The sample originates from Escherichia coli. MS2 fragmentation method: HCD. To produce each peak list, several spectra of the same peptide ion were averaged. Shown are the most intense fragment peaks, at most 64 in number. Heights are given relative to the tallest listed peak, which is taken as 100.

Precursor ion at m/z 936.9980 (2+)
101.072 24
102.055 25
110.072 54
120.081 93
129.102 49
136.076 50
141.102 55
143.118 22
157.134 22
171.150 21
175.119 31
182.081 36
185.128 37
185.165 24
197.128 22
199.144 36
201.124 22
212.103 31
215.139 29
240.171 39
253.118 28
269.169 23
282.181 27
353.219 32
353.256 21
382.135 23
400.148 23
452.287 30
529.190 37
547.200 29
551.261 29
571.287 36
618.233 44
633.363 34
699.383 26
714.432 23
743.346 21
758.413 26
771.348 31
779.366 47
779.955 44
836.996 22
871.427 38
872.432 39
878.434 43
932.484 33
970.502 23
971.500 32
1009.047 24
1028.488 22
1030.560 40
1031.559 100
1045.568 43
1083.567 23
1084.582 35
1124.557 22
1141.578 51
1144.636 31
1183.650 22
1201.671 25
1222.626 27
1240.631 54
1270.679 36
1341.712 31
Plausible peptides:
1) VVTAPTNGAC[Carbamidomethyl]GIVPAVLAY - 0.90
PTMs: carbamidomethylation on C10
Chemical formula: C84H137N21O25S
Share of listed intensity explained: 22%
Bond coverage: 6 of 18
Source protein: L-serine dehydratase 1 (sdaA, P16095)
Location: 281-299
Residues the ladder does not order: T3-G11, P14-L17
Fragment assignments:
- 1240.631: b13
- 1141.578: b12
- 136.076: imm. Y
- 199.144: b2
- 182.081: y1
- 633.363: y6
- 353.219: b4-18
- 452.287: int(PAVLA)
- 253.118: y2
- 1222.626: b13-18
- 282.181: b3-18
- 1028.488: b11
- 1124.557: b12-17
- 171.150: a2